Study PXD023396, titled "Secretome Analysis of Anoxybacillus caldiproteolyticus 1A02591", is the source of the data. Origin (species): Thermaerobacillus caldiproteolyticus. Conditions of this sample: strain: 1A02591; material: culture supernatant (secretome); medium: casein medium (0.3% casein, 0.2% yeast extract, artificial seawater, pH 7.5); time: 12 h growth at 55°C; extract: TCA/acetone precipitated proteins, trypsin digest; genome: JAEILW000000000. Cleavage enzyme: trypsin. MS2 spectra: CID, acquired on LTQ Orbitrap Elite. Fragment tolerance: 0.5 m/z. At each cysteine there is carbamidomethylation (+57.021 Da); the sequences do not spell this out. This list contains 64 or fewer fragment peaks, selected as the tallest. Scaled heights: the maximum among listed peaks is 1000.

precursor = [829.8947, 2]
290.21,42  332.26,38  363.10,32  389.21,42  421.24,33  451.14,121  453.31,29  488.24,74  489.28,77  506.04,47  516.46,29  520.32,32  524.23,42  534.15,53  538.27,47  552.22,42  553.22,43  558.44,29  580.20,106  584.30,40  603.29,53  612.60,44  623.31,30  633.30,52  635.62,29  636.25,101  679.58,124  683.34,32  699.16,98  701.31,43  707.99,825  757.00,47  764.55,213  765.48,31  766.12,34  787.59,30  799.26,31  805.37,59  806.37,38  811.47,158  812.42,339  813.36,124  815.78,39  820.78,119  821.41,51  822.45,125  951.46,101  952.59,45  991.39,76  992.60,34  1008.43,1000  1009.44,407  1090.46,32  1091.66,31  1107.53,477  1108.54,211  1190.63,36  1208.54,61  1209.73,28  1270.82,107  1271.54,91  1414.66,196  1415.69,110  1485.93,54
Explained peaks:
451.14 y3 +FER
580.20 y4 +E
822.45 y6 +NK
1008.43 y8 +GE
1107.53 y9 +V
1270.82 y10 +Y
636.25 y10(2+)
679.58 y11(2+) +S
1414.66 y12 +G
707.99 y12(2+)
764.55 y13(2+) +I
389.21 b4
552.22 b5 +Y
1208.54 b11
805.37 y6-NH3
991.39 y8-NH3
1090.46 y9-NH3
534.15 b5-H2O
633.30 b6-H2O
1190.63 b11-H2O
524.23 a5
623.31 a6
951.46 y7 or b9
820.78 prec-H2O(2+)
806.37 y6-NH3 iso1
1009.44 y8 iso1
1108.54 y9 iso1
1209.73 b11 iso1
1415.69 y12 iso1
Best hit: MIGSYVGENKEFER
P(correct): 99%
Mods: none
Theoretical neutral mass: 1657.7770 Da
Precursor mass error: -1.3 ppm
Intensity explained: 71%
Bonds covered: 9 of 13
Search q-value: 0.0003
Order not fixed by the main ion series: G7-E8, N9-K10, F12-R14